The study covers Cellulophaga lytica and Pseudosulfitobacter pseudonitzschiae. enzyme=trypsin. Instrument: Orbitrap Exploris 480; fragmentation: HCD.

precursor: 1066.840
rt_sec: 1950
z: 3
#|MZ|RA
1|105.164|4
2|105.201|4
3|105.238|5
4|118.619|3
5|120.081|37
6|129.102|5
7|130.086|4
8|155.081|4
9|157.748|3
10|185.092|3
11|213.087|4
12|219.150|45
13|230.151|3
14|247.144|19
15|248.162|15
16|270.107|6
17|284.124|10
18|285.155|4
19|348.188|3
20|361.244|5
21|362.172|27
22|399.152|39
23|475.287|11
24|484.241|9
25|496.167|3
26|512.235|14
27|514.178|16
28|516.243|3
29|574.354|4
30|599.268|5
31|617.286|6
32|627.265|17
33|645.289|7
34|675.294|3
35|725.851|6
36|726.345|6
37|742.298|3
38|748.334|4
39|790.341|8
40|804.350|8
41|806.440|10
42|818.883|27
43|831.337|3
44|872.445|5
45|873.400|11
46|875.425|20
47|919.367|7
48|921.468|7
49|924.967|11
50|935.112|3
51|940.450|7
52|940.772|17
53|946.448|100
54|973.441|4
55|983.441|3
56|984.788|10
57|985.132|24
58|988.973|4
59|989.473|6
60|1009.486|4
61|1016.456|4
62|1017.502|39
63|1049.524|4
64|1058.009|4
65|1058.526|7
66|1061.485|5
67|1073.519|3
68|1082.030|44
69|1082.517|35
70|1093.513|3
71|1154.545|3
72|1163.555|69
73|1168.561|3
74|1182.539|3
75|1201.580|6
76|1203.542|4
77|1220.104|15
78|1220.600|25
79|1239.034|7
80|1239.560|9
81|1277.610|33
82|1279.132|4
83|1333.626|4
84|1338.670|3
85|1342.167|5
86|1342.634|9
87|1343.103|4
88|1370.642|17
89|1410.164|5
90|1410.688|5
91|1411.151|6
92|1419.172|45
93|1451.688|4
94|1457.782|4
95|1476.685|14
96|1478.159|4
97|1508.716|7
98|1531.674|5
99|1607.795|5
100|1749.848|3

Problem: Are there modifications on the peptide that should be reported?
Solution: None to report.

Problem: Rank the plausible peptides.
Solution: FVDPGEDIYEGQVIGENSRGDDMTVNITK (99%)

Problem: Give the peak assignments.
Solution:
imm. F 120.08
y1-H2O 129.10
y1-NH3 130.09
internal-PG 155.08
internal-DP-CO 185.09
internal-DP 213.09
a2 219.15
y2-H2O 230.15
b2 247.14
y2 248.16
internal-DPG 270.11
internal-PGE 284.12
internal-GQV 285.16
y3 361.24
b3 362.17
internal-DPGE 399.15
y4 475.29
internal-PGEDI 512.24
b5 516.24
y5 574.35
b6 645.29
y13 2+ 725.85
b7-H2O 742.30
y7 806.44
y15 2+ 818.88
b8 873.40
y16 2+ 875.43
y8 921.47
y17 2+ 924.97
y26 3+ 946.45
y27 3+ 984.79
y19 2+ 1017.50
y20-NH3 2+ 1073.52
y20 2+ 1082.03
y10 1093.51
y21-H2O 2+ 1154.55
y21 2+ 1163.56
y22 2+ 1220.10
y22 2+ isotope 1220.60
y23 2+ 1277.61
y24-NH3 2+ 1333.63
y25 2+ 1370.64
y26-H2O 2+ 1410.16
y26 2+ 1419.17
y27 2+ 1476.69
y16 1749.85